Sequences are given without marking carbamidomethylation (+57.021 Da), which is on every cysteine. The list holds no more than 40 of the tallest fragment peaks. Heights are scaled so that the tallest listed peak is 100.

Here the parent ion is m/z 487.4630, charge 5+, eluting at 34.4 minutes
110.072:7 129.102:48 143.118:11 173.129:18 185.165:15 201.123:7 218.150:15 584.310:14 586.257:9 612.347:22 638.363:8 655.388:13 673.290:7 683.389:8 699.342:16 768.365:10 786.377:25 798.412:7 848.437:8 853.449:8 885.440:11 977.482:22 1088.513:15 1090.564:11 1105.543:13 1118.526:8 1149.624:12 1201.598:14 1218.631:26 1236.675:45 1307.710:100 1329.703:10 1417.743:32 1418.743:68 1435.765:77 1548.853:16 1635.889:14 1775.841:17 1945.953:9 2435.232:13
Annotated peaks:
218.150 → y2 +KA
1236.675 → y11
1307.710 → y12 +A
1435.765 → y13 +Q
1548.853 → y14 +L
1635.889 → y15 +S
584.310 → y16+++ +D
612.347 → b5
683.389 → b6 +A
798.412 → b7 +D
885.440 → b8 +S
201.123 → y2-NH3
1417.743 → y13-H2O
1418.743 → y13-NH3
185.165 → a2
655.388 → a6
110.072 → H immonium
Assignment: VLRENADSLQASLRPHADELKA
Confidence: 0.90
Mods: none
Molecular formula: C103H173N33O35
Monoisotopic mass: 2432.2772 Da
Explained intensity: 58%
Cleavages seen: 8 of 21
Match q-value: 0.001
Neutral mass: 2432.279 Da

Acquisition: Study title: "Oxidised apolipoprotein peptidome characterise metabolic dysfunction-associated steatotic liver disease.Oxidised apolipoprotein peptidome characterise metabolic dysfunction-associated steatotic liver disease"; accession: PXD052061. The biological source of the sample is Homo sapiens. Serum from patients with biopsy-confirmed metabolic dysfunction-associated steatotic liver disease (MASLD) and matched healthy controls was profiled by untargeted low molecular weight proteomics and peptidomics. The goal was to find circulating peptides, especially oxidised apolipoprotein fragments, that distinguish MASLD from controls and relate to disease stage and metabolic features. Recorded for this sample: material: serum. These are peptides measured without any protease digest. Measurements were performed with Q Exactive as the instrument.